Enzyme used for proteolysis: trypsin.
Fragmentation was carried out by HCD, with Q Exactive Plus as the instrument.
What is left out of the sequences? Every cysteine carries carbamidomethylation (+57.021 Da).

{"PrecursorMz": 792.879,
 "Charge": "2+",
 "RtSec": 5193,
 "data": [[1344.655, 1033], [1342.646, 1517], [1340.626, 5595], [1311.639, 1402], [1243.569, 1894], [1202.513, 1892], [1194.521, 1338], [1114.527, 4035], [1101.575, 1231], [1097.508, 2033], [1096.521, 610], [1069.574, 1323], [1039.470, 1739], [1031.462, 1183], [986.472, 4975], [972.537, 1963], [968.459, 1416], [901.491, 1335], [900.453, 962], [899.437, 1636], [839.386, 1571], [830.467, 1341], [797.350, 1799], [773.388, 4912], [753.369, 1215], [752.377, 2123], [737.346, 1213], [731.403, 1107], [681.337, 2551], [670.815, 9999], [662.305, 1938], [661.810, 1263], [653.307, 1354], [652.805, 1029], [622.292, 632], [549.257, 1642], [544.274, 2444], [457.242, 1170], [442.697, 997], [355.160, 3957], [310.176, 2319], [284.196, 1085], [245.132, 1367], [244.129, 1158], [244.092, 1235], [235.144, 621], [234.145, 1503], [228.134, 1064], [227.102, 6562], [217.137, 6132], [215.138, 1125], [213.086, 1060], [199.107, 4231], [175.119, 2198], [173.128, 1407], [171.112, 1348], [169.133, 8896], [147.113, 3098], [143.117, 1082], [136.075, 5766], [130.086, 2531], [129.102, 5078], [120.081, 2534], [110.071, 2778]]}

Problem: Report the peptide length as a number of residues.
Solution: The peptide is 13 residues long.

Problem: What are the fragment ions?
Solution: y1 +K 147.113; y2 +Y 310.176; y3 +F 457.242; y4 +S 544.274; y5 +H 681.337; y6 +A 752.377; y7 +F 899.437; y8 +S 986.472; y9 +Q 1114.527; y10 +E 1243.569; y10^2+ 622.292; y11 +P 1340.626; y11^2+ 670.815; b2 +LM 245.132; y1-18 129.102; y1-17 130.086; y8-18 968.459; y9-18 1096.521; y9-17 1097.508; y9-17^2+ 549.257; y11-18^2+ 661.810; y11-17^2+ 662.305; a2 217.137; int. PE-28 199.107; int. PE 227.102; int. PEQ 355.160; immonium H 110.071; immonium F 120.081; immonium Y 136.075

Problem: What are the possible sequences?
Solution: LMPEQSFAHSFYK
Probability: 99%

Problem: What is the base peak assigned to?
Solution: The peak at m/z 670.815 comes from y11^2+, that is, the last 11 residues (PEQSFAHSFYK), charge 2+.

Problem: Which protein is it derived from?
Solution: Neurobeachin (Nbea, Q9EPN1), residues 1620 to 1632.

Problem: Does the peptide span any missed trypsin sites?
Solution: Zero missed sites.

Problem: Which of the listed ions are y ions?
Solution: y1, y2, y3, y4, y5, y6, y7, y8, y9, y10 and y11.